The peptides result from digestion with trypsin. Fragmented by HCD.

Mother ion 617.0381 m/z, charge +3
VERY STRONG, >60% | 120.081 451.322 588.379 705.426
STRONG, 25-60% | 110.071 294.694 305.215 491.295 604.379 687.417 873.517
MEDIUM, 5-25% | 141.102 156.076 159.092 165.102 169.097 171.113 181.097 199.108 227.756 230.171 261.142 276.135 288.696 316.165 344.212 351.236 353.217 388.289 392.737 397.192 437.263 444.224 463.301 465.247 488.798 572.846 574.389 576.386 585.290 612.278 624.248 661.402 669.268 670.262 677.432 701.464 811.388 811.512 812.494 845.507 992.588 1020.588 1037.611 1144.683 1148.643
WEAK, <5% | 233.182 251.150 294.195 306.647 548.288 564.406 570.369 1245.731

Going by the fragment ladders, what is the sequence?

The uncharged mass of the precursor at m/z 617.0381 (3+) is 1848.092 Da.

y ladder (C-terminus first), start = water + proton (19.018):
y1 451.322: +432.304 = K(+304.21)
y2 588.379: +137.057 = H
y3 701.464: +113.085 = L/I
y ion 1144.683: +443.219 = a stretch that the mass alone does not identify
y ion 1245.731: +101.048 = T
Remaining mass between the last y ion and MH+: 603.37 = possibly L/I + W, after taking off the terminal +304.21

Series: b; read from: N-terminus; start: a proton (1.007):
b1 491.295: +490.288 = W with the terminal +304.21
b2 604.379: +113.084 = L/I
b3 705.426: +101.047 = T
b5 873.517: +168.091 = possibly A + P
b6 1020.588: +147.071 = F
b7 1148.643: +128.055 = Q
Going from the last b ion to the whole peptide (MH+ minus water): 682.45 = a stretch that the mass alone does not identify

These singly charged ions give only part of the sequence: [TMTpro]-WLT[168.091 Da]FQLHK[TMTpro]. Read L as L or I.

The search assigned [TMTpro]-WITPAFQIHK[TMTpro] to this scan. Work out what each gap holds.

- PA: calculated 168.090, observed 168.091
Calculated mass 1848.091 Da; observed 1848.092 Da.

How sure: 99%
Peak identities: imm. H = 110.07 | imm. F = 120.08 | int PA-CO = 141.10 | imm. W = 159.09 | int PA = 169.10 | int TP-CO = 171.11 | int TP-H2O = 181.10 | int TP = 199.11 | int IH = 251.15 | int FQ = 276.14 | y2++ = 294.69 | whole tag = 305.22 | int PAF = 316.17 | y3++ = 351.24 | int PAFQ = 444.22 | y1+ = 451.32 | a1+ = 463.30 | y5++ = 488.80 | b1+ = 491.30 | y2-H2O+ = 570.37 | y7++ = 572.85 | a2+ = 576.39 | y2+ = 588.38 | b2+ = 604.38 | a3+ = 677.43 | b3-H2O+ = 687.42 | y3+ = 701.46 | b3+ = 705.43 | y4-H2O+ = 811.51 | y4-NH3+ = 812.49 | b5+ = 873.52 | a6+ = 992.59 | b6+ = 1020.59 | y7+ = 1144.68 | b7+ = 1148.64 | y8+ = 1245.73